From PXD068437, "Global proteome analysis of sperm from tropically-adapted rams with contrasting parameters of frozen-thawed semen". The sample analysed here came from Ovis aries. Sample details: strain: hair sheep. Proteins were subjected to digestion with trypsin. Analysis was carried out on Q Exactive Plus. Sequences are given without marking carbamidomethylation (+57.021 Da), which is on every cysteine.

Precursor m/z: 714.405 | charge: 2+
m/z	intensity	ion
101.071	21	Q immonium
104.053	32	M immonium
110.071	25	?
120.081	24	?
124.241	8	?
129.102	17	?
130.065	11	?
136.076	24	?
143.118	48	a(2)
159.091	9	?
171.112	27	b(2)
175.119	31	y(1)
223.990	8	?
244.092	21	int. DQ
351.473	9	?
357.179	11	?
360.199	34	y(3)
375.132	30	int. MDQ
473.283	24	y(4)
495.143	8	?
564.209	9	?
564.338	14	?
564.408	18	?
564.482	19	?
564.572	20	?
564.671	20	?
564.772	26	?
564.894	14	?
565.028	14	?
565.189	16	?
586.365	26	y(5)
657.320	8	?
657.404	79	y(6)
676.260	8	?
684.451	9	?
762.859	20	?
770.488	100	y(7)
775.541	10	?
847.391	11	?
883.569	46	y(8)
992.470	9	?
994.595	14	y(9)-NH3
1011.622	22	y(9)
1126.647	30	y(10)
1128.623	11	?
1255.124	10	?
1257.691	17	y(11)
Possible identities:
1. GIMDQLIALLGQR, almost certain
Modifications: none | Calculated monoisotopic mass: 1426.7966 Da | Bond coverage: 10 of 12 | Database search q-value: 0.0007 | Precursor neutral mass: 1426.795 Da